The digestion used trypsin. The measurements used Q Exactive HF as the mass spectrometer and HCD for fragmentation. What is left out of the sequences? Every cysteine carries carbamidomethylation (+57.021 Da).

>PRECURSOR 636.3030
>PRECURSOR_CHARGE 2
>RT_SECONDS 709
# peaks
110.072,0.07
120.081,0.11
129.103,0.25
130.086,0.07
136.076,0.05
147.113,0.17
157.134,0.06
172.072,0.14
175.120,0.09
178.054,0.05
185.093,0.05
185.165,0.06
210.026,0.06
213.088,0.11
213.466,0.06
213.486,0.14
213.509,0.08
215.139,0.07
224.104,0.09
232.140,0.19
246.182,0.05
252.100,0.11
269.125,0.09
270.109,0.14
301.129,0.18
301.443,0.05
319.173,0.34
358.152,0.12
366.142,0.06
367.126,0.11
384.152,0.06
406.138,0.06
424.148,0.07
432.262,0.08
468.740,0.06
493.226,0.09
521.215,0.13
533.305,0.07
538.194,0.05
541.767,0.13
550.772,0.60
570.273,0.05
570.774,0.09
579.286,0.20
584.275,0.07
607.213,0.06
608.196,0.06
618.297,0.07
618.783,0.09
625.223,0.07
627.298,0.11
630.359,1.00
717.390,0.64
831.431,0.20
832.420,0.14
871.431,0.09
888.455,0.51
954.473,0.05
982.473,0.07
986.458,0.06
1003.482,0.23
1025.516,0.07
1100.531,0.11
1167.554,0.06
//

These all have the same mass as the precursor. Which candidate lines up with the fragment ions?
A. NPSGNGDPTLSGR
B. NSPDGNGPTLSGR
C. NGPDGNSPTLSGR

Answer: C
How many b and y ions does each candidate match? 7 for A, 7 for B and 16 for C.

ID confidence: 99%
Ions assigned: 172.072: b2+, 175.120: y1+, 185.093: SP internal, 213.088: PD internal, 215.139: TL internal, 232.140: y2+, 252.100: b3-NH3+, 269.125: b3+, 270.109: GPD internal, 319.173: y3+, 366.142: b4-H2O+, 367.126: b4-NH3+, 384.152: b4+, 424.148: b5-NH3+, 432.262: y4+, 533.305: y5+, 538.194: b6-NH3+, 541.767: y11-H2O++, 550.772: y11++, 570.273: y12-H2O++, 570.774: y12-NH3++, 579.286: y12++, 625.223: b7-NH3+, 627.298: p-H2O++, 630.359: y6+, 717.390: y7+, 831.431: y8+, 871.431: y9-NH3+, 888.455: y9+, 986.458: y10-NH3+, 1003.482: y10+, 1100.531: y11+